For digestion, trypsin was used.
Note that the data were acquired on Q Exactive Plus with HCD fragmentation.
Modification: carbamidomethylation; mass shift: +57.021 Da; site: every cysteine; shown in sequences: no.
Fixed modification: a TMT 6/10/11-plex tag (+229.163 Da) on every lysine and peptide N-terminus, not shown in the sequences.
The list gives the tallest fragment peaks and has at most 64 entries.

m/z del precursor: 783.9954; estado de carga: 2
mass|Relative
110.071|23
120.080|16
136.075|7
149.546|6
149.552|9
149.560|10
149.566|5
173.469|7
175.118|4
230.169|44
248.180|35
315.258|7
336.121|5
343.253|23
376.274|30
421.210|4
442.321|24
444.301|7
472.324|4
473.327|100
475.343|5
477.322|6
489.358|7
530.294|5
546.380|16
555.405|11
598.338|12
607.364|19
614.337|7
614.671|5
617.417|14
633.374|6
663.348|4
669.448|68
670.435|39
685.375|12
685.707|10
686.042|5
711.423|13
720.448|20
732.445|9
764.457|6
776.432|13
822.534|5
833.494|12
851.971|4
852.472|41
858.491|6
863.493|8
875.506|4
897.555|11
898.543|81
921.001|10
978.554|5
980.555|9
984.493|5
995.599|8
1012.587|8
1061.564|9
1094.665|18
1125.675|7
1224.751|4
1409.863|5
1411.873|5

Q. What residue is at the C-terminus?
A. That is lysine (K).

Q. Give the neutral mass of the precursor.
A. Multiplying (m/z − 1.00728) by 2 gives a neutral mass of 1565.976 Da.

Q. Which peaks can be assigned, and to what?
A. 376.274 = y1 +K | 473.327 = y2 +P | 669.448 = y4 +PV | 897.555 = y6 +LD | 1012.587 = y7 +D | 1125.675 = y8 +I | 1224.751 = y9 +V | 343.253 = b1 +L | 442.321 = b2 +V | 555.405 = b3 +I | 670.435 = b4 +D | 898.543 = b6 +LD | 995.599 = b7 +P | 1094.665 = b8 +V | 315.258 = a1 | 230.169 = tag ion

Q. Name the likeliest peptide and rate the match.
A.
* LVIDLDPVPK (0.99)

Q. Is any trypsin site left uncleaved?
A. No.

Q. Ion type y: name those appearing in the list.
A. y1, y2, y4, y6, y7, y8 and y9.

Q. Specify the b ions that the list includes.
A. b1, b2, b3, b4, b6, b7 and b8.